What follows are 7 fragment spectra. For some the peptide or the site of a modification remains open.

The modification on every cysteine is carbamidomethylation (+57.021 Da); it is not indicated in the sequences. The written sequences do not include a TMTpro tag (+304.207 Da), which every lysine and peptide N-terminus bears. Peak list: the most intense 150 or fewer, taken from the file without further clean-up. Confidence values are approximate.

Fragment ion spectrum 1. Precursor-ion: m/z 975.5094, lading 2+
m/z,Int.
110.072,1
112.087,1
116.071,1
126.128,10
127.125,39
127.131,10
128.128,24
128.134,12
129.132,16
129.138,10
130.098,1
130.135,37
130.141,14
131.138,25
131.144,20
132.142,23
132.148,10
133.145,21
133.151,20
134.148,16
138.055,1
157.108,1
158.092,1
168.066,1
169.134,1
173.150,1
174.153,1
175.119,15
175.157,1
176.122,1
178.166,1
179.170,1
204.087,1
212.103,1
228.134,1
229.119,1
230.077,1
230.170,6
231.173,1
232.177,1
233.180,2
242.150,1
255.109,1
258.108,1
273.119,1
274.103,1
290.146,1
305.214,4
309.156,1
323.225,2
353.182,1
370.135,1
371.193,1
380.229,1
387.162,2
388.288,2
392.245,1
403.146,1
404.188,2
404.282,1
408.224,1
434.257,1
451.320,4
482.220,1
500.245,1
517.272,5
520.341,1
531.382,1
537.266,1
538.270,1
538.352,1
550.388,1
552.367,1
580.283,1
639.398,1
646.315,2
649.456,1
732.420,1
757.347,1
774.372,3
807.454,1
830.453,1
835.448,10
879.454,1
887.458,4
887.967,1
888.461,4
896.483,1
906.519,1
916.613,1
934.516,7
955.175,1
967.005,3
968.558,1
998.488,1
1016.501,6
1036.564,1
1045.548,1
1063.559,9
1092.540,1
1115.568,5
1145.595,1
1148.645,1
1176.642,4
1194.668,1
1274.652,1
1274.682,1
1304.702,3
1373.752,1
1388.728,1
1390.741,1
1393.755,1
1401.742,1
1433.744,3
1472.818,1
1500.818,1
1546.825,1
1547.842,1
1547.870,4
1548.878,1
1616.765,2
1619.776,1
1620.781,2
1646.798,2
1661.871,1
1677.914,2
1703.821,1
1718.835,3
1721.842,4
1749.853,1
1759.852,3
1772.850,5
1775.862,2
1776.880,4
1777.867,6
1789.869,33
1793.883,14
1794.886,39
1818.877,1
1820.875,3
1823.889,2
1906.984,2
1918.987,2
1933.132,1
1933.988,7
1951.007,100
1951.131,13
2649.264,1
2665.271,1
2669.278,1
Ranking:
1. RPQNYNNIELNDR | 0.90
Mods: only the fixed ones
Matched peaks: y1 +R = 175.12; y2 +D = 290.15; y3 +N = 404.19; y4 +L = 517.27; y5 +E = 646.32; b8 = 1304.70; b9 +E = 1433.74; b10 +L = 1546.83; y1-H2O = 157.11; y1-NH3 = 158.09; y2-NH3 = 273.12; y3-NH3 = 387.16; y4-NH3 = 500.25; b12-H2O++ = 879.45; imm. R-NH3 = 112.09; intact tag = 305.21; tag reporter = 126.13; tag reporter = 127.13; tag reporter = 127.13; tag reporter = 128.13; tag reporter = 128.13; tag reporter = 129.13; tag reporter = 129.14; tag reporter = 130.14; tag reporter = 130.14; tag reporter = 131.14; tag reporter = 131.14; tag reporter = 132.14; tag reporter = 132.15; tag reporter = 133.15; tag reporter = 133.15; tag reporter = 134.15; y1 isotope = 176.12

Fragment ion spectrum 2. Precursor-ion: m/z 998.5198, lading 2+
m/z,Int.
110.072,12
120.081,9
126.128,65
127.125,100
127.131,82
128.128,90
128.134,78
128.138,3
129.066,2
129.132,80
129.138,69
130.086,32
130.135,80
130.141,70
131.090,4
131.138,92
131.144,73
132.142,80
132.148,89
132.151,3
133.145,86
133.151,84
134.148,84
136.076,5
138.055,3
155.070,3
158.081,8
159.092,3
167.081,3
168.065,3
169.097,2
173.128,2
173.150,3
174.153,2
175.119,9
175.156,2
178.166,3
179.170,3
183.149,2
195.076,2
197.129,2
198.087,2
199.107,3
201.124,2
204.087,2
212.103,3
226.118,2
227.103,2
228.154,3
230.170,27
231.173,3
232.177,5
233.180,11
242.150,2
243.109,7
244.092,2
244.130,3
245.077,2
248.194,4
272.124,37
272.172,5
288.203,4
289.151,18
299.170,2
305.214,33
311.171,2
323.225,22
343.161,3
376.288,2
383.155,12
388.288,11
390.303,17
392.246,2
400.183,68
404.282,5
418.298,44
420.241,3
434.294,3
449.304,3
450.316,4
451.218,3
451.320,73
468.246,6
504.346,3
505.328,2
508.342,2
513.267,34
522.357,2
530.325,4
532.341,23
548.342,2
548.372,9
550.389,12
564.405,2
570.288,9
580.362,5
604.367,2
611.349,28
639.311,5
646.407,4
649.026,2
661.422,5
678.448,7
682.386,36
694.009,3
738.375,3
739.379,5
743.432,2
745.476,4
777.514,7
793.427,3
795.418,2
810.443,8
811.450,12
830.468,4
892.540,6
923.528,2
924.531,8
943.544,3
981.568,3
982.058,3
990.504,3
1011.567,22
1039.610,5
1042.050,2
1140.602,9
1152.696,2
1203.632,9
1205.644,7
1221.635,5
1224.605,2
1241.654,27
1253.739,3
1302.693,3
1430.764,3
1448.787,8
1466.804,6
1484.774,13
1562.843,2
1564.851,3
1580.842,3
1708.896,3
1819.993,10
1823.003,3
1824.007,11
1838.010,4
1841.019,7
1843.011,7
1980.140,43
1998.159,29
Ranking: no reliable match

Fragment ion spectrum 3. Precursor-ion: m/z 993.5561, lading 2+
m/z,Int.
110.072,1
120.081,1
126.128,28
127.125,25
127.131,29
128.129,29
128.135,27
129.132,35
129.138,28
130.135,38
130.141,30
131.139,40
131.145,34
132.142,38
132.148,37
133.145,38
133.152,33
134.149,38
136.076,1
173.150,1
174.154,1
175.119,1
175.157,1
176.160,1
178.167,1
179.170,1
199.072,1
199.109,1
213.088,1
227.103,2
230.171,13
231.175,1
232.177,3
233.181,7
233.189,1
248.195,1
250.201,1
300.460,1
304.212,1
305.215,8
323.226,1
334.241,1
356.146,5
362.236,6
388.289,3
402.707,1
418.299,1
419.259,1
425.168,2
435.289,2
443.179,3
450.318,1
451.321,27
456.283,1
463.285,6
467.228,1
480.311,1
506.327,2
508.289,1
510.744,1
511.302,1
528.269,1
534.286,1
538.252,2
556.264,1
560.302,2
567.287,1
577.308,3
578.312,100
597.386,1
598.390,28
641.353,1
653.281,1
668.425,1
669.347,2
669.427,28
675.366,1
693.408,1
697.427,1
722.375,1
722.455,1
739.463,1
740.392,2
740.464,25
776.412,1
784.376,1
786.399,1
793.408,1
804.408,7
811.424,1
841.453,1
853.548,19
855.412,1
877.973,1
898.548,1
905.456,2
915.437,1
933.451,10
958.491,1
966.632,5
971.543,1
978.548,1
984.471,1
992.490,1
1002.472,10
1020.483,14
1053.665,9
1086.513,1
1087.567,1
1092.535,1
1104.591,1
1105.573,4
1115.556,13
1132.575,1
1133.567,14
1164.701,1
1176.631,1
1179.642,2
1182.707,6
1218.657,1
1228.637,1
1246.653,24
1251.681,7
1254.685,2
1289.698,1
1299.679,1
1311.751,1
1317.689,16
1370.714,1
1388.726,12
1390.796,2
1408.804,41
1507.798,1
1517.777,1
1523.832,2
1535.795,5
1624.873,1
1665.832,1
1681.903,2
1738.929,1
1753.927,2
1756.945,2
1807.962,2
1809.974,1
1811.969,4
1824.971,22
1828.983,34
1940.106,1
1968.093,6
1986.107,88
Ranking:
1. GADPEETILSAFK | 0.35
Matched peaks: y1 +K = 451.32; y2 +F = 598.39; y3 +A = 669.43; y12 = 1624.87; b1 +G = 362.24; b10 = 1317.69; b11 +A = 1388.73; b12 +F = 1535.80; b10-H2O = 1299.68; b11-H2O = 1370.71; b12-H2O = 1517.78; a1 = 334.24; a10 = 1289.70; a12 = 1507.80; parent = 1986.11; imm. F = 120.08; intact tag = 305.22; tag reporter = 126.13; tag reporter = 127.13; tag reporter = 127.13; tag reporter = 128.13; tag reporter = 128.14; tag reporter = 129.13; tag reporter = 129.14; tag reporter = 130.14; tag reporter = 130.14; tag reporter = 131.14; tag reporter = 131.15; tag reporter = 132.14; tag reporter = 132.15; tag reporter = 133.15; tag reporter = 133.15; tag reporter = 134.15

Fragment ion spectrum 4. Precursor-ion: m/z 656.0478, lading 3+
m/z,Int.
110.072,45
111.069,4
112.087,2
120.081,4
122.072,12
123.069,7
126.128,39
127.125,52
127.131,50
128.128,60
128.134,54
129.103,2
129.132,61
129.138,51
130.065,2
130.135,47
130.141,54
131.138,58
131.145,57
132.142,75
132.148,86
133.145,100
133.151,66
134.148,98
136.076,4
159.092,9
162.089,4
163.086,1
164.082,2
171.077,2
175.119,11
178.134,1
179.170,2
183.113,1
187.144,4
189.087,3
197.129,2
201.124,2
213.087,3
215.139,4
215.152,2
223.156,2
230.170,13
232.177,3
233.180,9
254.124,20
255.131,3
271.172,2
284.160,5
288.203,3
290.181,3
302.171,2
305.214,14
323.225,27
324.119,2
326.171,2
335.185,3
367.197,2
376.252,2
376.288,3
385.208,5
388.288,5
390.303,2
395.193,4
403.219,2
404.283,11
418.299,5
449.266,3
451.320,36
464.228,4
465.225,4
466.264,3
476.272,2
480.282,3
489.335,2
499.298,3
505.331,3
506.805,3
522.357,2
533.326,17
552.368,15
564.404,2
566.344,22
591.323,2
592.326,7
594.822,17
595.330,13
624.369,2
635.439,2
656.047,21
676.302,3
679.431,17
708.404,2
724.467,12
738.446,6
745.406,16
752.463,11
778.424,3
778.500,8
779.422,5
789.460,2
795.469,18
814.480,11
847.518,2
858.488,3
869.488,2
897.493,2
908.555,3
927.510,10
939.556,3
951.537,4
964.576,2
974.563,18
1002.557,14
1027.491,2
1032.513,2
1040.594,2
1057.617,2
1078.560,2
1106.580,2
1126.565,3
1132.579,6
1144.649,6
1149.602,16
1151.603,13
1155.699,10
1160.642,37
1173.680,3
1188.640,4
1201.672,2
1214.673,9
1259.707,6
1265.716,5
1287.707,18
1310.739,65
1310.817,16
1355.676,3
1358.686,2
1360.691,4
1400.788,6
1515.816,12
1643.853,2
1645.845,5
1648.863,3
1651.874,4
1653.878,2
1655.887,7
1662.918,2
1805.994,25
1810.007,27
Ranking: no peptide assigned

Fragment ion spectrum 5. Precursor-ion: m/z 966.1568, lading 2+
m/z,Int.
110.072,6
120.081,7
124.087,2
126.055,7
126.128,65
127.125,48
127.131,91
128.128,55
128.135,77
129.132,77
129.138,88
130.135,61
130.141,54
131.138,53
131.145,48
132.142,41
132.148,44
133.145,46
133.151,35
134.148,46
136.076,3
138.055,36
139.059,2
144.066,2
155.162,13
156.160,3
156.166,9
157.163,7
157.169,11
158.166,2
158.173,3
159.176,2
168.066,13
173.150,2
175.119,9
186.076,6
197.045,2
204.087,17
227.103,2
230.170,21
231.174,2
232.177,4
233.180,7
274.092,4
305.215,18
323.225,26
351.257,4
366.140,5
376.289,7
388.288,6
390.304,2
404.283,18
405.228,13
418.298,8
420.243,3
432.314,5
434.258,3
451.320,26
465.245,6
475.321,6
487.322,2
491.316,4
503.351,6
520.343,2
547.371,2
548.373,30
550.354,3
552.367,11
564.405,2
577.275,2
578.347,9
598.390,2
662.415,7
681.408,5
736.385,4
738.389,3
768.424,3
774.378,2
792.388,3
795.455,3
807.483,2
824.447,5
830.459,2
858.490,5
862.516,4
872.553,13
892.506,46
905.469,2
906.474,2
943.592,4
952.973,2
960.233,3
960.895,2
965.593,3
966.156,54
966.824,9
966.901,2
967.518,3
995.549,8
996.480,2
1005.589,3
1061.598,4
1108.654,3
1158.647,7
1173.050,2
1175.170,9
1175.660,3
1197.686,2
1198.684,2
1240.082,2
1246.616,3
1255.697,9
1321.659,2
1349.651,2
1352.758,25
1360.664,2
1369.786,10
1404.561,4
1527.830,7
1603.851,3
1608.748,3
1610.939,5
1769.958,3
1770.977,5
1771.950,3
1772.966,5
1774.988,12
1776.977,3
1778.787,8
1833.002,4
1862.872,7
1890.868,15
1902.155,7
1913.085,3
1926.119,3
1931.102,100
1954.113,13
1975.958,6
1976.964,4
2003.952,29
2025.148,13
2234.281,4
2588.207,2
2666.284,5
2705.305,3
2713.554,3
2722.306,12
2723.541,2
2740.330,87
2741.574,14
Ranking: no peptide assigned

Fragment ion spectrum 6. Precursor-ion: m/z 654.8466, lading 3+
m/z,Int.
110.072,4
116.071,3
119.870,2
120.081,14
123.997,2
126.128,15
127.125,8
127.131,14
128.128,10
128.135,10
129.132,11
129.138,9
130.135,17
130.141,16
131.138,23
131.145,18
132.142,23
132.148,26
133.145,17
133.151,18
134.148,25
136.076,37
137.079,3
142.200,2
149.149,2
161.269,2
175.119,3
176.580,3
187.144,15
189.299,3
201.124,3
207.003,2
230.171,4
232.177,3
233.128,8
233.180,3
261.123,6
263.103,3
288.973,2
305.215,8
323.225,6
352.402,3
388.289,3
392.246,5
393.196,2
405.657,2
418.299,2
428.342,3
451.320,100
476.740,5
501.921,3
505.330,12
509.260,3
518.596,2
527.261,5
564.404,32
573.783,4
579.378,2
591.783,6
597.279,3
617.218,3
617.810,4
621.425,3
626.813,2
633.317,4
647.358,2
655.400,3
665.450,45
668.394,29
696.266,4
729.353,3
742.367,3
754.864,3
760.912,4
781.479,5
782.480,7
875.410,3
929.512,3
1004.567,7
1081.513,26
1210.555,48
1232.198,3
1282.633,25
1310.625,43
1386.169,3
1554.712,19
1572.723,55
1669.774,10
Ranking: no confident match

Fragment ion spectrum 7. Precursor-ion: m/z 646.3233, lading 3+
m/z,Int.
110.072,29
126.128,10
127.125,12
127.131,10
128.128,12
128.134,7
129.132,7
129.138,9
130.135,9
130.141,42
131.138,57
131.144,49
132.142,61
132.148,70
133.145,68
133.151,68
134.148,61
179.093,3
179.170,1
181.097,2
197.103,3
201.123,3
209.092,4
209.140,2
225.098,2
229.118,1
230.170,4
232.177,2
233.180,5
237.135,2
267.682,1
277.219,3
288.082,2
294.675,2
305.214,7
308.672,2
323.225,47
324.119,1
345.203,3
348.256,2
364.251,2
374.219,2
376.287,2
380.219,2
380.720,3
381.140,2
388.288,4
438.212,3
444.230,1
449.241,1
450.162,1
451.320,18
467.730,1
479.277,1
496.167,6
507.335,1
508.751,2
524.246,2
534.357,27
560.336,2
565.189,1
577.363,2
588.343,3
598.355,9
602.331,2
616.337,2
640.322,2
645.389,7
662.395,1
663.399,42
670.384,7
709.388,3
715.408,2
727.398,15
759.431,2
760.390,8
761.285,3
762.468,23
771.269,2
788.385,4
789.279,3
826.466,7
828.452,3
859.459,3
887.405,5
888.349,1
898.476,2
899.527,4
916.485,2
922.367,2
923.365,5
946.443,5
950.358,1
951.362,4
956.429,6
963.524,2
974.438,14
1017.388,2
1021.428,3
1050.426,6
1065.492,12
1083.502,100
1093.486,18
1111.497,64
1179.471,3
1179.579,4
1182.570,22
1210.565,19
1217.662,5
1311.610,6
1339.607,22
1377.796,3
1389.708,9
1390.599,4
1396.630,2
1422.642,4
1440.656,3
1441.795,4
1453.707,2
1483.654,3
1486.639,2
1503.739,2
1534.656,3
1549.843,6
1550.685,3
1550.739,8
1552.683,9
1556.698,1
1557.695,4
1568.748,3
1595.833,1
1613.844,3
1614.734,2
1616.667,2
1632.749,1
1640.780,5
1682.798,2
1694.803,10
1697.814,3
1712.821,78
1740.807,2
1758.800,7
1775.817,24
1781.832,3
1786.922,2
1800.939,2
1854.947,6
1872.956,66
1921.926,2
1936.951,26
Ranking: unknown

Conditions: Organism: Python bivittatus. Digestion enzyme: trypsin. Instrument | Q Exactive HF-X. Fragment m/z values are singly charged equivalents where a charge could be assigned, and as recorded otherwise.